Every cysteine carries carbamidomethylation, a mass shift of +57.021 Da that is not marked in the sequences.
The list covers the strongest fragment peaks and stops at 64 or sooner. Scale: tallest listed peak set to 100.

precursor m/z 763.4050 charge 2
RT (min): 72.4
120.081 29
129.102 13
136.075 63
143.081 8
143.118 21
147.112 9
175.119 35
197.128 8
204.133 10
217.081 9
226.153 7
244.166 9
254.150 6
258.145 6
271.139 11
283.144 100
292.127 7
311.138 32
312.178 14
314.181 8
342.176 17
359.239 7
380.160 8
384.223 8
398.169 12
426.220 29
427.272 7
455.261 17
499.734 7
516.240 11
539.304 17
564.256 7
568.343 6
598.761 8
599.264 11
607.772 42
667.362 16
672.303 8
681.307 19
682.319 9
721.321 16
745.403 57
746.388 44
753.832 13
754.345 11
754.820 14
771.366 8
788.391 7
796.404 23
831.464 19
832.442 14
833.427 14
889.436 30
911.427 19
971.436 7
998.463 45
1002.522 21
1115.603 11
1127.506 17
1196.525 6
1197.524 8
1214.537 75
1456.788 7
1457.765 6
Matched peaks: -
Best match: no confident match
Neutral mass: 1524.795 Da

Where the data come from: Conditions of this sample: organism: Synechococcus; treatment: cyanophage infection. Digestion was done with trypsin. Instrument: Q Exactive (fragmentation by HCD).